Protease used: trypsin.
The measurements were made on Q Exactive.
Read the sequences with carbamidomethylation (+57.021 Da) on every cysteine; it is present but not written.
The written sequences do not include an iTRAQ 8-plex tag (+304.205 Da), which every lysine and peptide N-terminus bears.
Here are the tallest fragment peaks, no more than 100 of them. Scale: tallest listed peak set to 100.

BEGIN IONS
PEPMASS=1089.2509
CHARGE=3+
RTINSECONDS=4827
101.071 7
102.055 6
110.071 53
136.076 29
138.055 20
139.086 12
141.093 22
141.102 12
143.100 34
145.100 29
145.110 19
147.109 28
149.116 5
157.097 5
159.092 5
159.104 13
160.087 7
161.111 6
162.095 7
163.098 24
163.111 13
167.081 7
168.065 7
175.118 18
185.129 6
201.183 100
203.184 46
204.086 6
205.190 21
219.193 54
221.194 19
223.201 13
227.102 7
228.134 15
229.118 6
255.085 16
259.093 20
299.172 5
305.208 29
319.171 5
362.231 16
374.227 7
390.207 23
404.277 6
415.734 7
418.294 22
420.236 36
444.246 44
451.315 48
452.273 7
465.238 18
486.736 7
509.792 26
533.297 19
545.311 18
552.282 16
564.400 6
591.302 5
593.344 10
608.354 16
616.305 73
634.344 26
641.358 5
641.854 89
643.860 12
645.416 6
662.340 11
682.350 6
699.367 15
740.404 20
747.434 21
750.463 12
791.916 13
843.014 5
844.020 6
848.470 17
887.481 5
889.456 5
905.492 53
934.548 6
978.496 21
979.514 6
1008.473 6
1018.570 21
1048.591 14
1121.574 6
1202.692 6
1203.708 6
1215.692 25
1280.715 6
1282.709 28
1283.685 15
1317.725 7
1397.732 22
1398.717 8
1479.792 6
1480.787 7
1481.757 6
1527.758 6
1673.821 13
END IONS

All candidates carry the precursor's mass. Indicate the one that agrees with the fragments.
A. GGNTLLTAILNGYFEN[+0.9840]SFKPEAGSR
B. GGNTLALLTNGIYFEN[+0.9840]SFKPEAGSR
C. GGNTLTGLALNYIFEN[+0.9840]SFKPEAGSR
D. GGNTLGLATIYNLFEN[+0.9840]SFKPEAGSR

C
Ion matches (b and y): 15 for A, 15 for B, 20 for C and 17 for D.

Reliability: probable, 95%
Marked peaks: {"y(1)": 175.12, "y(3)": 319.17, "y(3)²⁺": 160.09, "y(4)": 390.21, "y(6)": 616.31, "y(7)": 1048.59, "y(9)": 1282.71, "y(9)²⁺": 641.85, "y(10)": 1397.73, "y(10)²⁺": 699.37, "y(12)": 1673.82, "b(1)": 362.23, "b(3)": 533.30, "b(4)": 634.34, "b(5)": 747.43, "b(6)": 848.47, "b(7)": 905.49, "b(8)": 1018.57, "b(10)": 1202.69, "b(12)": 1479.79, "b(7)-H2O": 887.48, "int(ALN)": 299.17, "immonium E": 102.06, "immonium Y": 136.08, "b(12) isotope": 1480.79}